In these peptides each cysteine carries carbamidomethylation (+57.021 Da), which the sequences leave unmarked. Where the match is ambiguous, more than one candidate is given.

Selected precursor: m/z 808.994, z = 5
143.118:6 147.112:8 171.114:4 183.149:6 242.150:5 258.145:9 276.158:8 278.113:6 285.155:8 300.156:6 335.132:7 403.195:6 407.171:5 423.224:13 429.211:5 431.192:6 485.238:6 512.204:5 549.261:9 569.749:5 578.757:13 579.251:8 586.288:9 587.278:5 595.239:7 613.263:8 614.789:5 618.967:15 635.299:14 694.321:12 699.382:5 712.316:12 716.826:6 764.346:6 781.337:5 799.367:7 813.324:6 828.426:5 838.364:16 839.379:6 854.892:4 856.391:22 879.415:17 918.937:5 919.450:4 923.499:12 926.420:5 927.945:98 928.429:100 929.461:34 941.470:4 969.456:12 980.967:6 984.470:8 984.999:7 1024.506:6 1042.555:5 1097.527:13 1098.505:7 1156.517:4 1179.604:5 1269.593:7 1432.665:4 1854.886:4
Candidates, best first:
  SAHDTTVSGLQMALDVYNGLLPPYASCHLTELYFEK, secure, 99%
Elemental formula: C181H274N44O57S2; Theoretical neutral mass: 4039.9336 Da; Intensity explained: 63%; Source protein: Prostatic acid phosphatase (ACP3, P15309); Species: Homo sapiens; Residues whose order the peaks leave open: S1-T5, A13-D15, V16-G19, P23-C27
Peak assignments:
internal GL-CO: 143.118
y1: 147.112
internal GL: 171.114
internal LQ: 242.150
y2-H2O: 258.145
y2: 276.158
internal YN: 278.113
internal NGL: 285.155
internal ALD: 300.156
y3: 423.224
b10^2: 485.238
b5: 512.204
b11^2: 549.261
y4: 586.288
b6-H2O: 595.239
b6: 613.263
b12^2: 614.789
y15^3: 618.967
b7-H2O: 694.321
y5: 699.382
b7: 712.316
b15^2: 764.346
b8-H2O: 781.337
b8: 799.367
y6: 828.426
b9-H2O: 838.364
b9: 856.391
y14^2: 879.415
y15-H2O^2: 918.937
y15^2: 927.945
y7: 929.461
a10: 941.470
b10: 969.456
b19^2: 980.967
y16^2: 984.470
y8: 1042.555
b11: 1097.527
y9: 1179.604
y15: 1854.886

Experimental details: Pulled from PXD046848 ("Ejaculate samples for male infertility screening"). Sample source (organism): Homo sapiens. Conditions of this sample: material: whole ejaculate; clinical group: healthy normozoospermic fertile. Peptides were generated by digestion with trypsin. These spectra were measured on Q Exactive HF.